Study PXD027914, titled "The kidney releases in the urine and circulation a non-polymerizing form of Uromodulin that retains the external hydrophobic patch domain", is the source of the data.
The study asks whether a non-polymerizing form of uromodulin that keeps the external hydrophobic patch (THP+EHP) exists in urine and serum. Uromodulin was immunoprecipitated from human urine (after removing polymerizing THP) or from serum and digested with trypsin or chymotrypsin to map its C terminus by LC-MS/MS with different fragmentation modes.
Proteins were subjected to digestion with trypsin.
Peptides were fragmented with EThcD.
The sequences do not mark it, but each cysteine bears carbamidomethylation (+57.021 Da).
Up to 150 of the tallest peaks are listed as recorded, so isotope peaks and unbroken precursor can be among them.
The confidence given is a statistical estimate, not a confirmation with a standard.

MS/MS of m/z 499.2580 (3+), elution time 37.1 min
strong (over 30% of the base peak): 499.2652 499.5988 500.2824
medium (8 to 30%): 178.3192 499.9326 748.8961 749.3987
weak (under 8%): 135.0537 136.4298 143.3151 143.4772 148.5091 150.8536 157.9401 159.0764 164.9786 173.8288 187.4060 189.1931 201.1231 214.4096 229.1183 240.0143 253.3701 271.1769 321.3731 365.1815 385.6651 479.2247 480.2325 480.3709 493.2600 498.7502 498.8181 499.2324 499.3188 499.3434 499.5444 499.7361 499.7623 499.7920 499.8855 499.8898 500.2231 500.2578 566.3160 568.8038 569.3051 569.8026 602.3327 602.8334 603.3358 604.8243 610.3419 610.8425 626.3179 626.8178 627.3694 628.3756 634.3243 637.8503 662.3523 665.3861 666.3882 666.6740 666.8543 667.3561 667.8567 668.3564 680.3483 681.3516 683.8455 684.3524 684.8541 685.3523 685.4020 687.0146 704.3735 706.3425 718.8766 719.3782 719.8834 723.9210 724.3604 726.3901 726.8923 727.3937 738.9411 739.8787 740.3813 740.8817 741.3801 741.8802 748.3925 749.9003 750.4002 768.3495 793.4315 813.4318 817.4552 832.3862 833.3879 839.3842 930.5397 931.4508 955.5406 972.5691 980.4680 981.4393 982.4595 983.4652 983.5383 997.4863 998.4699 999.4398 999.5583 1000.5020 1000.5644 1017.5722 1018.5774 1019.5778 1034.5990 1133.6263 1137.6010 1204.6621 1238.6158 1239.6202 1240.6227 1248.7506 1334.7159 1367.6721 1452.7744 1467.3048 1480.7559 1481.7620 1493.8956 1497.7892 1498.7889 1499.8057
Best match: LDDQPVM[+15.9949]VIGHQK
Estimated probability: 0.98
Competing matches: none
Theoretical neutral mass: 1494.7501 Da
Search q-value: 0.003
Observed mass: 1494.752 Da
Stretches of unproven order: L1-D2, Q4-M7, I9-H11
Peak annotations:
201.1231	a2
229.1183	b2
566.3160	z5
568.8038	z10++
569.3051	z10++ isotope
569.8026	z10++ 2nd isotope
626.3179	z11++
626.8178	z11++ isotope
634.3243	y11++
665.3861	z6
666.3882	z6+H
683.8455	c12++
684.3524	c12++ isotope
684.8541	c12++ 2nd isotope
685.3523	c12++ 3rd isotope
813.4318	z7+H
832.3862	c7
833.3879	c7 isotope
931.4508	c8
1137.6010	z10+H
1238.6158	c11
1239.6202	c11 isotope
1240.6227	c11 2nd isotope